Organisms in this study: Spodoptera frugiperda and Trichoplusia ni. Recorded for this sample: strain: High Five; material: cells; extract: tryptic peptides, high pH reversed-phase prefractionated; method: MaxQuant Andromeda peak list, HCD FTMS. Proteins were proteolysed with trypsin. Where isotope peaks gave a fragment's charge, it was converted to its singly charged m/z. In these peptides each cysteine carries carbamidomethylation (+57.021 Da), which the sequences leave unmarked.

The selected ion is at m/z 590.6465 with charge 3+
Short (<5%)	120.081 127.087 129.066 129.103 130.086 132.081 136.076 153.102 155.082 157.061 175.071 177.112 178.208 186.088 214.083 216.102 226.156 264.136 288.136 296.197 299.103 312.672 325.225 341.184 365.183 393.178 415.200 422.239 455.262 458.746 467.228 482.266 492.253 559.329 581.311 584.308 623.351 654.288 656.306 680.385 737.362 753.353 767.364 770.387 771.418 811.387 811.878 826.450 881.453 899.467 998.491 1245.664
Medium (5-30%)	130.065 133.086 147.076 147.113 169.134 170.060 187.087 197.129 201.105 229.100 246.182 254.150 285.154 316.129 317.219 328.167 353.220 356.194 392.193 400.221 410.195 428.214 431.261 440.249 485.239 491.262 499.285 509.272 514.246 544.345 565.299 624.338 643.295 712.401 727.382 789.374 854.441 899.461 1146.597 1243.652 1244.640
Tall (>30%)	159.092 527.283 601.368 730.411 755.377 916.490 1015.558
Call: SSGPVVPMVWEGLNAVK (0.99)
Modifications: none; Chemical formula: C80H128N20O23S; Calculated mass: 1768.9182 Da; Matched intensity: 79%; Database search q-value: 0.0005; Termini: one end was not made by the enzyme; Order not shown by the fragments: G3-V5
Peak assignments:
int GP-CO	127.087
y1-H2O	129.103
y1-NH3	130.086
a2	147.076
y1	147.113
int GP	155.082
b2-H2O	157.061
immonium W	159.092
int PV-CO	169.134
b2	175.071
int NA	186.088
int PV	197.129
int PM-CO	201.105
b3-H2O	214.083
int PM	229.100
y2	246.182
int GPV	254.150
int GLN	285.154
int WE-CO	288.136
int PVV	296.197
int WE	316.129
y3	317.219
int VPM	328.167
int SGPV	341.184
int GPVV	353.220
int GLNA	356.194
a5	400.221
int VWE	415.200
b5	428.214
y4	431.261
y8++	458.746
a6	499.285
b6-H2O	509.272
int PMVW	514.246
b6	527.283
y5	544.345
y6	601.368
b7	624.338
int PMVWE	643.295
y7-H2O	712.401
a8	727.382
y7	730.411
b8-H2O	737.362
b8	755.377
a9	826.450
b9	854.441
y8-NH3	899.461
y8	916.490
y9	1015.558
y10	1146.597
y11	1243.652